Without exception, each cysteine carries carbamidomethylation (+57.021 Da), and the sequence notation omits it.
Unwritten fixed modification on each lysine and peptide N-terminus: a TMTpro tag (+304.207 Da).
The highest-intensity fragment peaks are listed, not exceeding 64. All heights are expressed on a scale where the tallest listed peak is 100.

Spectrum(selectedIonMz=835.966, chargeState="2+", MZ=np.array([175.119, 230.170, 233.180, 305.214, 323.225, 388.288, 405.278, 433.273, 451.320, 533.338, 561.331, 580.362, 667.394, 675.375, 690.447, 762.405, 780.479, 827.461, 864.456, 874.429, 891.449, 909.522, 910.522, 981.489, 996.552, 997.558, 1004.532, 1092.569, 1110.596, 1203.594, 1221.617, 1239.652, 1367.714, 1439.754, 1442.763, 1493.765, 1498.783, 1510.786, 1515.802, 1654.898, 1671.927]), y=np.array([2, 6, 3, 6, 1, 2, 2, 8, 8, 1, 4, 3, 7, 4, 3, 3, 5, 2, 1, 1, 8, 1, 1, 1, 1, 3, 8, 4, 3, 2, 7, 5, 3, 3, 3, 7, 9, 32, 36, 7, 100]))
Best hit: QQNSELSEK
Confidence in the match: 99%
Chemical formula: C58[13C]14H121N15[15N]4O25
Calculated mass: 1669.9132 Da
Protein match: Golgin subfamily A member 2 (GOLGA2, A0A9F2R2V6)
Residues: 153-161
Stretches of unproven order: none
Assigned peaks:
- cleaved tag, 305.21
- a1, 405.28
- b1, 433.27
- y1, 451.32
- a2, 533.34
- b2, 561.33
- y2, 580.36
- y3, 667.39
- b3, 675.38
- b4, 762.41
- y4, 780.48
- b5-NH3, 874.43
- b5, 891.45
- y5, 909.52
- y5 13C, 910.52
- y6, 996.55
- b6, 1004.53
- y7, 1110.60
- y8-NH3, 1221.62

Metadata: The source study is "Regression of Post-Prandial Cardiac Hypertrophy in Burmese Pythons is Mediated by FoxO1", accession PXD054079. Origin (species): Python bivittatus. Sample details: material: heart ventricle tissue; mixed: pooled feeding timepoints (TMT multiplex). The proteins underwent trypsin digestion. The instrument used was Q Exactive HF-X. Fragments with a clear isotope pattern were recalculated as singly charged ions.